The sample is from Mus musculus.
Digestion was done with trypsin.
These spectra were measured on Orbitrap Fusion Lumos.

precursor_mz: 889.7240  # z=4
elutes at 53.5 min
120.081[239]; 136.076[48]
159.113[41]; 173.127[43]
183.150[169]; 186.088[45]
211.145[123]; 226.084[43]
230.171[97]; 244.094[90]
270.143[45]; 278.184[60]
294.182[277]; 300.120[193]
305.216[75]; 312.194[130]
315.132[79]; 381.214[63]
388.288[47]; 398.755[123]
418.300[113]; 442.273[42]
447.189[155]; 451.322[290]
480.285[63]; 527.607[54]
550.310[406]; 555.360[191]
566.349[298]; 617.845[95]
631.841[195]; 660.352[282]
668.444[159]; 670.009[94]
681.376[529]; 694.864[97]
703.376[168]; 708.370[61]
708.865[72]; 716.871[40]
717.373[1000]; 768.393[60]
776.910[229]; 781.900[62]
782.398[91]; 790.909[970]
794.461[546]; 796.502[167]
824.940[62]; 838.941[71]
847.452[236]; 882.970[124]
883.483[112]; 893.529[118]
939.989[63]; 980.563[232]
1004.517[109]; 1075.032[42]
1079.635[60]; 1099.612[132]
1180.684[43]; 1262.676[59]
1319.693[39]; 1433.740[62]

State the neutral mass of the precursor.
Neutral mass: 3554.867 Da; formula: (m/z − 1.00728) × 4.

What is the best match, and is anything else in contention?
#1 [+304.2071]-LHLQSTDYGNFLANEASPLTVSVIDDK[+304.2071] (confidence 0.90)

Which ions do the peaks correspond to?
120.081 → imm F
136.076 → imm Y
183.150 → int(PL-CO)
186.088 → int(AN)
211.145 → int(PL)
226.084 → int(NE-H2O)
244.094 → int(NE)
278.184 → b2²⁺
294.182 → int(PLT-H2O)
305.216 → whole tag
312.194 → int(PLT)
315.132 → int(ANE)
398.755 → b4²⁺
418.300 → b1
442.273 → b5²⁺
451.322 → y1
550.310 → b7²⁺
555.360 → b2
566.349 → y2
631.841 → b8²⁺
660.352 → b9²⁺
668.444 → b3
681.376 → y3
708.370 → b10-H2O²⁺
708.865 → b10-NH3²⁺
717.373 → b10²⁺
781.900 → b11-H2O²⁺
782.398 → b11-NH3²⁺
790.909 → b11²⁺
794.461 → y4
796.502 → b4
838.941 → b12-NH3²⁺
847.452 → b12²⁺
882.970 → b13²⁺
893.529 → y5
939.989 → b14²⁺
980.563 → y6
1004.517 → b15²⁺
1075.032 → b17-NH3²⁺
1079.635 → y7
1099.612 → b7
1180.684 → y8
1262.676 → b8
1319.693 → b9
1433.740 → b10

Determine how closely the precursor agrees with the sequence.
Theoretical m/z 889.7261; mass error -2.4 ppm.

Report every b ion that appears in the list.
b1, b2, b3, b4, b5, b7, b8, b9, b10, b11, b12, b13, b14 and b15.

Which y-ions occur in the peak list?
y1, y2, y3, y4, y5, y6, y7 and y8.

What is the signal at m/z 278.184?
m/z 278.184 = b2²⁺; the first 2 residues (LH), charge 2+.